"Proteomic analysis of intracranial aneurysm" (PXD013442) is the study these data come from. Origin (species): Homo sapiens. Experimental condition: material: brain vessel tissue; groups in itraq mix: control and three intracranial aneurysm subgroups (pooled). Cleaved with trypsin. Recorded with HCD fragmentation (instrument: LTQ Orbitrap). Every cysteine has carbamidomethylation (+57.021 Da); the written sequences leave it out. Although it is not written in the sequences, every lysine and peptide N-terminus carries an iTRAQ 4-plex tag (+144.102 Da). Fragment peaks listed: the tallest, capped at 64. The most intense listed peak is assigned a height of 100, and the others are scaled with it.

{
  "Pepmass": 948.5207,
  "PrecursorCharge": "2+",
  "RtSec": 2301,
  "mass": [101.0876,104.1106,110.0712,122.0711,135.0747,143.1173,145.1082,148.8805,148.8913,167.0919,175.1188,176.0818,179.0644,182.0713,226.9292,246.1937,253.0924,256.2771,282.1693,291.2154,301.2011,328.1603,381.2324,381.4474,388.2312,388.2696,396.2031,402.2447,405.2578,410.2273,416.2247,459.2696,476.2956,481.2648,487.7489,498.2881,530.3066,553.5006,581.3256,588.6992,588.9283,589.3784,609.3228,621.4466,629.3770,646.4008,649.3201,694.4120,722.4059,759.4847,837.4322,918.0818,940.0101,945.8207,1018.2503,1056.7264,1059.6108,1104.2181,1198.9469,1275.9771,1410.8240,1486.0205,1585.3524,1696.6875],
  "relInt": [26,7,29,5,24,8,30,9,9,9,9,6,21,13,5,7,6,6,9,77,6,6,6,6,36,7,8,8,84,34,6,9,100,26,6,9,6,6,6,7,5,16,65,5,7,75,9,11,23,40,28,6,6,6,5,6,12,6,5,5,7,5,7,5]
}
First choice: HQAQIDHYLGLANK
Certainty: near certain, 99%
Competing matches: n/a
Elemental formula: C79[13C]6H134N24[15N]2O23; Calculated mass: 1895.0257 Da; Intensity explained: 70%; Bonds covered: 13 of 13; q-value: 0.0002; Source protein: Reticulon-4 (RTN4, Q9NQC3); Protein's organism: Homo sapiens; Precursor neutral mass: 1895.027 Da; Residues whose order the peaks leave open: none
Assigned peaks:
y1 +K	291.2154
y2 +N	405.2578
y3 +A	476.2956
y4 +L	589.3784
y5 +G	646.4008
y6 +L	759.4847
y8 +HY	1059.6108
y8++	530.3066
b1 +H	282.1693
b2 +Q	410.2273
b3 +A	481.2648
b4 +Q	609.3228
b5 +I	722.4059
b6 +D	837.4322
b7++ +H	487.7489
y2-NH3	388.2312
y3-NH3	459.2696
y5-NH3	629.3770
a4	581.3256
a5	694.4120
parent-NH3++	940.0101
internal-DH	253.0924
internal-QAQ	328.1603
imm. H	110.0712
whole tag	145.1082